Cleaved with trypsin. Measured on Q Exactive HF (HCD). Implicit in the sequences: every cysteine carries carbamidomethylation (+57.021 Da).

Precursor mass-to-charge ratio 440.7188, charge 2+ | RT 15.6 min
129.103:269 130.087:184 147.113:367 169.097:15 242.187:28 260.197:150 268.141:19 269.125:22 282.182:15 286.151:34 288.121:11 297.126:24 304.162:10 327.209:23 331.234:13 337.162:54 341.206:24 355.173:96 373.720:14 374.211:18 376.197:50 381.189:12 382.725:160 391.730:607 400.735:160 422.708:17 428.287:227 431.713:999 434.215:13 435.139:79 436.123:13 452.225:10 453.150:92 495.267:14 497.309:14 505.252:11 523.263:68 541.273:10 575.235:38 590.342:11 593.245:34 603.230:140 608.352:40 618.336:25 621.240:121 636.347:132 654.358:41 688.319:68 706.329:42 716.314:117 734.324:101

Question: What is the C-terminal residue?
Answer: K = lysine.

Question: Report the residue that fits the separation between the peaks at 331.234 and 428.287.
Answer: Measured gap 97.053 versus residue mass 97.053: a match to proline (P).

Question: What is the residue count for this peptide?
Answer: A total of 7 residues.

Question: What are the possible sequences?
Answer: ERS[+79.9663]PALK
Assignment confidence: secure

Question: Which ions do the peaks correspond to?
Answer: y1-H2O (129.103), y1-NH3 (130.087), y1 (147.113), internal-PA (169.097), y2-H2O (242.187), y2 (260.197), b2-H2O (268.141), b2-NH3 (269.125), internal-PAL (282.182), b2 (286.151), y6-H3PO4 2+ (327.209), y3 (331.234), b3-H3PO4 (355.173), y6 2+ (376.197), prec-H3PO4 2+ (391.730), y4 (428.287), prec-H2O 2+ (431.713), b3-H2O (435.139), b3-NH3 (436.123), b4-H3PO4 (452.225), b3 (453.150), y5-H3PO4 (497.309), b5-H3PO4 (523.263), a5 (593.245), b5-H2O (603.230), b5 (621.240), b6-H3PO4 (636.347), a6 (706.329), b6-H2O (716.314), b6 (734.324)